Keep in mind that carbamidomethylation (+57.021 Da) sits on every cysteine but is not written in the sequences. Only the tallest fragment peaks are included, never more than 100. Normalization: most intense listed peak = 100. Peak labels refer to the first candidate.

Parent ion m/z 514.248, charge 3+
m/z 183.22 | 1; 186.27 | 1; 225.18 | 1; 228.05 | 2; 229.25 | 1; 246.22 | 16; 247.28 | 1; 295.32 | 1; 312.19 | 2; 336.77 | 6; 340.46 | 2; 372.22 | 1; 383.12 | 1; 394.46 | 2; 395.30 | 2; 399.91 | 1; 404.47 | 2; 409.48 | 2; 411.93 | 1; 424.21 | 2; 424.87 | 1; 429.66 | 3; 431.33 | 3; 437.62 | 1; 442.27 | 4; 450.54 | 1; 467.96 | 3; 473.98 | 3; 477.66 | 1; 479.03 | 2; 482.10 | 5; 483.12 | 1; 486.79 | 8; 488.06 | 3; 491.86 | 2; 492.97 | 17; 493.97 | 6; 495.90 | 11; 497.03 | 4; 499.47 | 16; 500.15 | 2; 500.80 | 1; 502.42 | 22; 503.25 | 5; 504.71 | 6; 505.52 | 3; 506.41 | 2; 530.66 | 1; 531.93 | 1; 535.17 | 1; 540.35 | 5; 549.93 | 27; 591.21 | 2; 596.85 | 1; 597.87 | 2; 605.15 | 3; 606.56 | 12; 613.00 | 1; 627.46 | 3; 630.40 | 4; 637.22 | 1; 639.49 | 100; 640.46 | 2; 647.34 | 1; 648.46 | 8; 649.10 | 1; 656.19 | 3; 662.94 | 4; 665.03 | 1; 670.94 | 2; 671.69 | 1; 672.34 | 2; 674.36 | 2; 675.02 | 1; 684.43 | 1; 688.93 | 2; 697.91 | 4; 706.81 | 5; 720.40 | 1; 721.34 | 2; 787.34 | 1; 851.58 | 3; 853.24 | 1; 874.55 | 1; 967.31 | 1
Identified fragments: 246.22 y2, 672.34 y6, 549.93 y10^2+, 606.56 y11^2+, 662.94 y12^2+, 648.46 b12^2+, 639.49 b12-18^2+, 502.42 a5
Suggested sequence: ESLLSHSDSSHDVK
Certainty: 0.99
Bond coverage: 5 of 13
Protein's organism: Trypanosoma brucei
Observed mass: 1539.722 Da
Order not shown by the fragments: E1-S2, S5-D8, S9-D12, V13-K14

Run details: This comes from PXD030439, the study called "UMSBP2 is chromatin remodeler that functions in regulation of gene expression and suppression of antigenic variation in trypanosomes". Sample: Trypanosoma brucei. The sample: material: cell lysate; treatment: affinity pull-down with TbUMSBP2 bait; extract: high-salt eluate, SDS-PAGE gel band, tryptic digest. For digestion, trypsin was used. Tandem mass spectra were obtained on LTQ Orbitrap by means of CID fragmentation. Fragment tolerance: 0.5 m/z.